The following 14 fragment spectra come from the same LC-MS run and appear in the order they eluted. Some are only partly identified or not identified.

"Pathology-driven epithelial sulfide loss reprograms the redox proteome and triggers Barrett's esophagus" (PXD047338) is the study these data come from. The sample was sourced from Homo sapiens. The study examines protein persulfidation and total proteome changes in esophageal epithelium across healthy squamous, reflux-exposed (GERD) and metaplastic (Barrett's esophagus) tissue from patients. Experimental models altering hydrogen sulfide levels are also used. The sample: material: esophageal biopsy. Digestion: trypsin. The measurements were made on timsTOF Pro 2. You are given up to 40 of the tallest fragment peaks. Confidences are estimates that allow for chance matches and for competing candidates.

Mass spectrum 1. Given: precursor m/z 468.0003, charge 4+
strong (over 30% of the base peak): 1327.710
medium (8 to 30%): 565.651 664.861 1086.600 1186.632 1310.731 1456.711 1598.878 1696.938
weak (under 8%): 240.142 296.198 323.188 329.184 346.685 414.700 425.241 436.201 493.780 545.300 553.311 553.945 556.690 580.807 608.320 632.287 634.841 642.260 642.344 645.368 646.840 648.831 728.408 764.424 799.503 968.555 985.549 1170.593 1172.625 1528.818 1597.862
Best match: SSPAAKPGSTPSRPSSAKR
How sure: high
PTMs: none
Backbone bonds with an ion: 7 of 18
Observed mass: 1867.972 Da
Peaks accounted for:
ion	m/z
y6++	323.188
y9+++	329.184
y17+++	565.651
y6	645.368
y14++	728.408
y9	985.549
y10	1086.600
y13	1327.710
y16	1597.862

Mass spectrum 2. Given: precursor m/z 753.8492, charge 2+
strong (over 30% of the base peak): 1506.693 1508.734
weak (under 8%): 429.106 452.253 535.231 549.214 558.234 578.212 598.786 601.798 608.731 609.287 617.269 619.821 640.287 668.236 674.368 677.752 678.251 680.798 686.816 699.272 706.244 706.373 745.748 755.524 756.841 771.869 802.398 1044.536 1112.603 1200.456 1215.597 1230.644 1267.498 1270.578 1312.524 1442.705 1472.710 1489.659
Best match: M[Oxidation]EWNKEAAANAQK
How sure: high
PTMs: oxidation on M1
Backbone bonds with an ion: 4 of 12
Observed mass: 1505.684 Da
Peaks accounted for:
ion	m/z
b12++	680.798
y8	802.398
y10	1044.536
y11	1230.644
parent	1506.693

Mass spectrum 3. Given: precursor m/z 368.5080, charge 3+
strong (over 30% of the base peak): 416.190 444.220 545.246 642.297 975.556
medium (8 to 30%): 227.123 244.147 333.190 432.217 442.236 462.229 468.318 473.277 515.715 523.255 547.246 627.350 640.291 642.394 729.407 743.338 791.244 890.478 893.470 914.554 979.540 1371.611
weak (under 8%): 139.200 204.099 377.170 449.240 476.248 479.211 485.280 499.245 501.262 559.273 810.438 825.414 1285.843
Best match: SRWDPETGR
How sure: high
PTMs: none
Backbone bonds with an ion: 3 of 8
Observed mass: 1102.502 Da
Peaks accounted for:
ion	m/z
y3	333.190
b6-H2O++	377.170
y4-H2O	444.220
y4	462.229
b4	545.246
y5	559.273
b5	642.297

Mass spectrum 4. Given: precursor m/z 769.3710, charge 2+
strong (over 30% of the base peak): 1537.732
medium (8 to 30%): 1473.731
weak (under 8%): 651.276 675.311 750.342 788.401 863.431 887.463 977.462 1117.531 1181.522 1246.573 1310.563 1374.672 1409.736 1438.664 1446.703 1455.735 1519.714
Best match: VKEGM[Oxidation]NIVEAM[Oxidation]ER
How sure: high
PTMs: oxidation on M5 and oxidation on M11
Backbone bonds with an ion: 7 of 12
Observed mass: 1536.727 Da
Peaks accounted for:
ion	m/z
y5	651.276
b6	675.311
y6	750.342
b7	788.401
y7	863.431
b8	887.463
y8	977.462
y10-CH4SO	1117.531
y10	1181.522
y11-CH4SO	1246.573
y11	1310.563
y12-CH4SO	1374.672
y12	1438.664
parent	1537.732

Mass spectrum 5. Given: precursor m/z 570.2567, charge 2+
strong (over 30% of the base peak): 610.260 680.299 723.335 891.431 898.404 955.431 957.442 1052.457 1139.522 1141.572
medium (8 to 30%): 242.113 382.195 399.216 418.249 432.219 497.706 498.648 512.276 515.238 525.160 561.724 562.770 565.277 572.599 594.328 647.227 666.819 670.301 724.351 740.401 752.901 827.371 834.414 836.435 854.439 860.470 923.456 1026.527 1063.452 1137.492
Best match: SPGAFDM[Oxidation]SGVR
How sure: very high
PTMs: oxidation on M7
Backbone bonds with an ion: 5 of 10
Observed mass: 1138.499 Da
Peaks accounted for:
ion	m/z
b3	242.113
y5	565.277
y6	680.299
y7	827.371
y8-CH4SO	834.414
y9-CH4SO	891.431
y8	898.404
y9	955.431

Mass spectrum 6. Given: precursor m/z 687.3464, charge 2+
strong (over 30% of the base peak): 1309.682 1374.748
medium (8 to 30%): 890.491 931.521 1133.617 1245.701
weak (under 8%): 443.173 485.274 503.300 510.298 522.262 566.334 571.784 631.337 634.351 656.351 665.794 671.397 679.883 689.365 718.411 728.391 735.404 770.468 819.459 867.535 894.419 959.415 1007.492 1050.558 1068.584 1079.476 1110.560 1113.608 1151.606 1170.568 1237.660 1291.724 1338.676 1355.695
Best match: ASM[Oxidation]HPVTAM[Oxidation]LVGK
How sure: high
PTMs: oxidation on M3 and oxidation on M9
Backbone bonds with an ion: 5 of 12
Observed mass: 1372.678 Da
Peaks accounted for:
ion	m/z
b4	443.173
y6	634.351
y7	735.404
y9	931.521
b10-CH4SO	1007.492
y10-H2O	1050.558
y10	1068.584
b11	1170.568

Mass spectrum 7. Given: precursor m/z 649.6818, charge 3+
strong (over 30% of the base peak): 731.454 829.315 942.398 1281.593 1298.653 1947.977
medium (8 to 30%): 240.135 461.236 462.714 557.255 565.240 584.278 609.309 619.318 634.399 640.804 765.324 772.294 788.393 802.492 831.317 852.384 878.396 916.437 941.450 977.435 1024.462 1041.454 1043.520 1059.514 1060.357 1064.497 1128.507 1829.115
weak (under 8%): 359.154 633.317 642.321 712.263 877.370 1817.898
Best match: KSTGSPTQETQAPFIAKR
How sure: high
PTMs: none
Backbone bonds with an ion: 5 of 17
Observed mass: 1946.024 Da
Peaks accounted for:
ion	m/z
internal TQE	359.154
b5	461.236
internal PTQET	557.255
y5	634.399
y6	731.454
y7	802.492
b9	916.437
b11-NH3	1128.507

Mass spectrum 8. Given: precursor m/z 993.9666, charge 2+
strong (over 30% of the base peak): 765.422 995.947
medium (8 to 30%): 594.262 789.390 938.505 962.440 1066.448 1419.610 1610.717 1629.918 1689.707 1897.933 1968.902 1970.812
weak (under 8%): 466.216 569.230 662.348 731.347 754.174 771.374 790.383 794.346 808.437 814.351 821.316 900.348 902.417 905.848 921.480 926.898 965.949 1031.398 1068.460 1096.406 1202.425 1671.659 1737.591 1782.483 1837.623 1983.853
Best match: ALIYNSSTAGSQAEQSGM[Oxidation]R
How sure: high
PTMs: oxidation on M18
Backbone bonds with an ion: 6 of 18
Observed mass: 1985.919 Da
Peaks accounted for:
ion	m/z
y4	466.216
y5	594.262
b6	662.348
y7	794.346
b9	921.480
y10	1066.448
y16	1689.707

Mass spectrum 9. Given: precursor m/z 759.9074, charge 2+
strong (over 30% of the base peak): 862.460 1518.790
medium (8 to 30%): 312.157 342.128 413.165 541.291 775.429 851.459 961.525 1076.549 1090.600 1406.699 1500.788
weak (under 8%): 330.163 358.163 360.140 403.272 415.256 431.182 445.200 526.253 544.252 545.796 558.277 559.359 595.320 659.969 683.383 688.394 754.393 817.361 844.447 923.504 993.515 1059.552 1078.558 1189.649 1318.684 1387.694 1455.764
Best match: LSEIDVSSEGVKGAK
How sure: very high
PTMs: none
Backbone bonds with an ion: 9 of 14
Observed mass: 1517.800 Da
Peaks accounted for:
ion	m/z
b3-H2O	312.157
b3	330.163
internal EID	358.163
y4	403.272
b5	558.277
y6	559.359
y12++	595.320
y7	688.394
y8	775.429
y9-H2O	844.447
y9	862.460
y10	961.525
y11-NH3	1059.552
y11	1076.549
y12	1189.649
y13	1318.684
y14-H2O	1387.694
parent	1518.790

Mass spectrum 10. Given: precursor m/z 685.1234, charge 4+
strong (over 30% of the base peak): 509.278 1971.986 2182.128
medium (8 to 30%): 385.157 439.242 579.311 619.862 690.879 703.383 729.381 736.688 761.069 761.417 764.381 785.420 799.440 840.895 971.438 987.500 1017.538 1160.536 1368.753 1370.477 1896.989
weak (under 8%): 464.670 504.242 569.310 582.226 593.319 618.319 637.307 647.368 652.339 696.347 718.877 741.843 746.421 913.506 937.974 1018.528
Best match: TELLVPLPGPREPSPHPGVGLTSGSSR
How sure: low
Observed mass: 2736.464 Da
Peaks accounted for:
ion	m/z
y11++	509.278
y23+++	761.069
y8	764.381
y19++	937.974
y11	1017.538
y20	1971.986
y22	2182.128

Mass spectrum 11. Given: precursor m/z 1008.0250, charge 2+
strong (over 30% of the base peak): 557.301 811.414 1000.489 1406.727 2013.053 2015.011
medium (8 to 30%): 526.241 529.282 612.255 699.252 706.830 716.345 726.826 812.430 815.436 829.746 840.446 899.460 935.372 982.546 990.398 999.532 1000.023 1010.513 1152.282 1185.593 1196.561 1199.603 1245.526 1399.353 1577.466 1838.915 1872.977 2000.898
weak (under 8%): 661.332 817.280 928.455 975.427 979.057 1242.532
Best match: LAIQEIM[Oxidation]SLTSPSAPPTSR
How sure: high
PTMs: oxidation on M7
Backbone bonds with an ion: 4 of 18
Observed mass: 2014.035 Da
Peaks accounted for:
ion	m/z
y5	557.301
y8	812.430
b7	815.436
y9	899.460
parent-NH3++	999.532

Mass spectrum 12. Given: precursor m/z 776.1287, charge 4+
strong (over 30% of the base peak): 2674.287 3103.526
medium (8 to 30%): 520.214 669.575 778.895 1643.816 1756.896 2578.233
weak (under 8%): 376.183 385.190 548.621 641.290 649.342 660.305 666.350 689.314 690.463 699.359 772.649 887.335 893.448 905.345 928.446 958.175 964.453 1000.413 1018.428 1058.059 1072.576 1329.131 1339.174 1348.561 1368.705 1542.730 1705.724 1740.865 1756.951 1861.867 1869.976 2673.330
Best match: VGGTNPNGGSFEEVLSSTAHASAQSLAGGSRR
How sure: low
Observed mass: 3100.486 Da
Peaks accounted for:
ion	m/z
y13++	649.342
y16++	778.895
y14	1368.705
y17	1643.816
y18	1756.896

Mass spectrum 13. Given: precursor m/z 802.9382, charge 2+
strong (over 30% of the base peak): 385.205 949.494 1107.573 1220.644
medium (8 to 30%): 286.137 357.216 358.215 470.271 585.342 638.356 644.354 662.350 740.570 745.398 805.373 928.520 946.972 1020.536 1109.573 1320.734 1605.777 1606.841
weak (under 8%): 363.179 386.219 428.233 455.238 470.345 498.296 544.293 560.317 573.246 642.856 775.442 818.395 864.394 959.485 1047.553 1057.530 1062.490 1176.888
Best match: ADVVISAFGSVLSDPK
How sure: high
PTMs: none
Backbone bonds with an ion: 6 of 15
Observed mass: 1603.862 Da
Peaks accounted for:
ion	m/z
b3	286.137
b4	385.205
b5	498.296
b7-H2O	638.356
y7	745.398
y9	949.494
y10	1020.536
y11	1107.573
y12	1220.644

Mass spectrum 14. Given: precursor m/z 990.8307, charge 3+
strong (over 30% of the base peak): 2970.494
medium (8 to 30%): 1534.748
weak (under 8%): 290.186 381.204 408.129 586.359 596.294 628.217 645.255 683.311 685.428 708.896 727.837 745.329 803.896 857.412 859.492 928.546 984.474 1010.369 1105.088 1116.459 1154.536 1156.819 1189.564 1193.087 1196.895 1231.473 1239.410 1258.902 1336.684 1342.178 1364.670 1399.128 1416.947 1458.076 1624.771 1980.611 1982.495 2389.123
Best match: [Gln->pyro-Glu]-QSPEHNLTHPELSVAVEM[Oxidation]LSSVALINR
How sure: low
Observed mass: 2969.470 Da
Peaks accounted for:
ion	m/z
y5	586.359
y6	685.428
y8	859.492
b22++	1193.087
b14-H2O	1534.748
parent	2970.494